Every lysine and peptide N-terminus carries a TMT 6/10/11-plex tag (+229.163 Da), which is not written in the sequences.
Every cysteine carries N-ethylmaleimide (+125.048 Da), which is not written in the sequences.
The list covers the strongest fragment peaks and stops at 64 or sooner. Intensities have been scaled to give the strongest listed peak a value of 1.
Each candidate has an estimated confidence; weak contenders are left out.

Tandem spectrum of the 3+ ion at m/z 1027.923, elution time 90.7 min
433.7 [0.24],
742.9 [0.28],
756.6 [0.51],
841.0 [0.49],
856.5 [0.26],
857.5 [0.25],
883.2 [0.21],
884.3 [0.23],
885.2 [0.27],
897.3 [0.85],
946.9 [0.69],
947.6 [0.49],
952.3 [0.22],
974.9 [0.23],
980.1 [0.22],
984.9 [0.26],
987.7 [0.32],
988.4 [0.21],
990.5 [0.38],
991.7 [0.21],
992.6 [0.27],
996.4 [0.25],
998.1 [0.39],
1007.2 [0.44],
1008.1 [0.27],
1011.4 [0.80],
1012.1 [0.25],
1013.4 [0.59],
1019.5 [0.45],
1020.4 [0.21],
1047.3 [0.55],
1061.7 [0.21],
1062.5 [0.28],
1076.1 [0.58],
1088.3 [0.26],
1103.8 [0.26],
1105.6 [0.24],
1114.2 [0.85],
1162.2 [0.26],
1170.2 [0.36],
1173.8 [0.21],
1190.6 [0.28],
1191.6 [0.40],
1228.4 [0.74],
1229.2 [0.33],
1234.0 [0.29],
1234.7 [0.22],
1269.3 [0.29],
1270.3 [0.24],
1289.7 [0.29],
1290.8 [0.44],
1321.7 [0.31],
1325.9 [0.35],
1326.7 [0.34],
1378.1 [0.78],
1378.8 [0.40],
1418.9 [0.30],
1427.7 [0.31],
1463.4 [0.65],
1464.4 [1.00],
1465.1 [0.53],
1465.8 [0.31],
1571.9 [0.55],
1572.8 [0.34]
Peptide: VLSVCPSNKPAIVEAGGMQALGK - 0.90
PTMs: only the fixed ones | Monoisotopic mass: 3080.7335 Da | Matched intensity: 20% | Backbone bonds with an ion: 7 of 22 | Protein match: Junction plakoglobin (Jup, Q02257) | Position in protein: 337-359 | Protein's organism: Mus musculus | Neutral mass: 3080.747 Da | Order taken from the database: V1-C5, P6-K9, P10-I12, M18-K23
Assignments: y18 3+ = 742.9, b9 2+ = 756.6, b5 = 856.5, b12 2+ = 897.3, b13 2+ = 946.9, y8 = 990.5, b14 2+ = 1011.4, y9 = 1061.7, b17 2+ = 1103.8, y10 = 1190.6, y11 = 1289.7

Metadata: The sample analysed here came from Mus musculus. Proteins were digested with trypsin. MS instrument: LTQ Orbitrap Velos | fragmentation: CID. The fragment scans are low resolution (about ±0.5 m/z).